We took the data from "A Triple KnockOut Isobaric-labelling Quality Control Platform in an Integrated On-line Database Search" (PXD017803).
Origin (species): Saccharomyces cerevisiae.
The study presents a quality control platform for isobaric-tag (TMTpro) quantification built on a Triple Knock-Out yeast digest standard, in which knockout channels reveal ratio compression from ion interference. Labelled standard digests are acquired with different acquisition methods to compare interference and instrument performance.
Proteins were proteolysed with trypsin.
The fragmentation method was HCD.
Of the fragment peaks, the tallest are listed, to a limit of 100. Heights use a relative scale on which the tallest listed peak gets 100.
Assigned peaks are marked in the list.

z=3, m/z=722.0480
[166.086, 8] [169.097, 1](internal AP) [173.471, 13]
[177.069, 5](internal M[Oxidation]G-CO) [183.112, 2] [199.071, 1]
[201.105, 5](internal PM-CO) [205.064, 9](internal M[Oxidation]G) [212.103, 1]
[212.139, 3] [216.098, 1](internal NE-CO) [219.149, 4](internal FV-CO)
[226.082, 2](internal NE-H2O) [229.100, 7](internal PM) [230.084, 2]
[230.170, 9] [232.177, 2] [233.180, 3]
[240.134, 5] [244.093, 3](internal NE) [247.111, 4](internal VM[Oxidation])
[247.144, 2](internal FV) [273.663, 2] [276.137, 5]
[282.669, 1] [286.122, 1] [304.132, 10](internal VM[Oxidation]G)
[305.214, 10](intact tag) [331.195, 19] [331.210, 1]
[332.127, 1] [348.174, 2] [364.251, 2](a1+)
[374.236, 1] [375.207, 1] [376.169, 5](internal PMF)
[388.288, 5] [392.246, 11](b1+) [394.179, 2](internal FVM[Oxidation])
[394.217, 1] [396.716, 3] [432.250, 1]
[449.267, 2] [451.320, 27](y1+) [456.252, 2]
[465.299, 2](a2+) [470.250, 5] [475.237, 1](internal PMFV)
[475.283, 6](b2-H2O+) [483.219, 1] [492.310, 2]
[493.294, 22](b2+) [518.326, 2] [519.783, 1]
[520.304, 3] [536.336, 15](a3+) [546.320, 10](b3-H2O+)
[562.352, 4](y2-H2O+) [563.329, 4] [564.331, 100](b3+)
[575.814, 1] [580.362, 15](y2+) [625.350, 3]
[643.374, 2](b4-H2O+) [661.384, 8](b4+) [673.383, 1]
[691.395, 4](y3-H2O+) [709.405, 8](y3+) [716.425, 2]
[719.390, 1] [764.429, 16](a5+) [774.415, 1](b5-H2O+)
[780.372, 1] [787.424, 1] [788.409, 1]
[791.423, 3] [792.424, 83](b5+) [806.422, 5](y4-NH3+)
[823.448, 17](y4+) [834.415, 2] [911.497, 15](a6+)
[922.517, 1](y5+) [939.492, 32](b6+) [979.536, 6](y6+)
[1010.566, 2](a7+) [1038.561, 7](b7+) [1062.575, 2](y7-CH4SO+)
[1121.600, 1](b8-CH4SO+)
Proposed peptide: [iTRAQ8plex]-STAPMFVM[Oxidation]GVNEEK[iTRAQ8plex], probability 99%
Theoretical neutral mass: 2163.1165 Da; Precursor error: +2.6 ppm; Share of listed intensity explained: 79%; Cleavages seen: 13 of 13; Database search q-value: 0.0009; Specificity: one end was not made by the enzyme